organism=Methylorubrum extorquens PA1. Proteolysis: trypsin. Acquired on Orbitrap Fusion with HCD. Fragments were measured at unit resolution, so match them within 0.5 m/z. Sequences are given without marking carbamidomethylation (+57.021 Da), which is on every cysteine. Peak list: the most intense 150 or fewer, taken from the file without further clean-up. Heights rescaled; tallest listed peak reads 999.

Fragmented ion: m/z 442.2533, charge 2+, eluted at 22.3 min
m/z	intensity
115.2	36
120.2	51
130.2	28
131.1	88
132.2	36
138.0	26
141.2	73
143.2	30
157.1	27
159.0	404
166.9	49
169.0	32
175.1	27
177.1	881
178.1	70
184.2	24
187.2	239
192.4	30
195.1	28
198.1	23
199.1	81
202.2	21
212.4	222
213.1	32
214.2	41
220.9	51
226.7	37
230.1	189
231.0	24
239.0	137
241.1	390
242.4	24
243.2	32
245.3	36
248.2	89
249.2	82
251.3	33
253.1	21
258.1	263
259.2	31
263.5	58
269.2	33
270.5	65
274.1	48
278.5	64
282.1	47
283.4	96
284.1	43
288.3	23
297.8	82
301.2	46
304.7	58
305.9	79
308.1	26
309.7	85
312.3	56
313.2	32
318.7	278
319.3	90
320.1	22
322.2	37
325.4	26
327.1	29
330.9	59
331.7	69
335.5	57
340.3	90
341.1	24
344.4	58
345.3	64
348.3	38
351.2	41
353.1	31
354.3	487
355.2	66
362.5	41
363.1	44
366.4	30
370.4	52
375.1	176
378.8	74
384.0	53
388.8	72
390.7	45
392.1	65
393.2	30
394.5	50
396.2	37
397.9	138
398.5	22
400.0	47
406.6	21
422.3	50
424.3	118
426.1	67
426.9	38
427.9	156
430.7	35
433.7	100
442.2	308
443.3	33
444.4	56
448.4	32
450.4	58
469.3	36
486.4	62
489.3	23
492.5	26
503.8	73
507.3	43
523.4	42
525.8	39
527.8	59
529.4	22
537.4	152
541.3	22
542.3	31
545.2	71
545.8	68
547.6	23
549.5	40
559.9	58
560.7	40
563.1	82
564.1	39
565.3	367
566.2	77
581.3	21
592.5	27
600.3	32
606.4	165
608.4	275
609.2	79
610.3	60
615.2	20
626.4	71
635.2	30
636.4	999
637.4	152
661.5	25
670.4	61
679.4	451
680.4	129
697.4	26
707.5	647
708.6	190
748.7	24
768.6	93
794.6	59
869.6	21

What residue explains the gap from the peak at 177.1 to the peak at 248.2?
A residue mass of 71.0, that of alanine (A), matches the observed gap of 71.1.

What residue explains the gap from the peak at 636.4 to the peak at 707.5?
They sit 71.1 apart, and that matches alanine (A) (residue mass 71.0).

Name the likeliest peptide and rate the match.
#1 TRPPLAASA (0.99)

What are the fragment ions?
  159.0 y2-H2O
  177.1 y2
  230.1 a2 or y3-H2O
  241.1 b2-NH3
  248.2 y3
  258.1 b2
  283.4 b5++
  318.7 b6++
  354.3 b7++
  397.9 b8++
  424.3 a4
  565.3 b5
  566.2 b5 M+1
  608.4 a6 or y7-H2O
  626.4 y7
  636.4 b6
  637.4 b6 M+1
  707.5 b7
  708.6 b7 M+1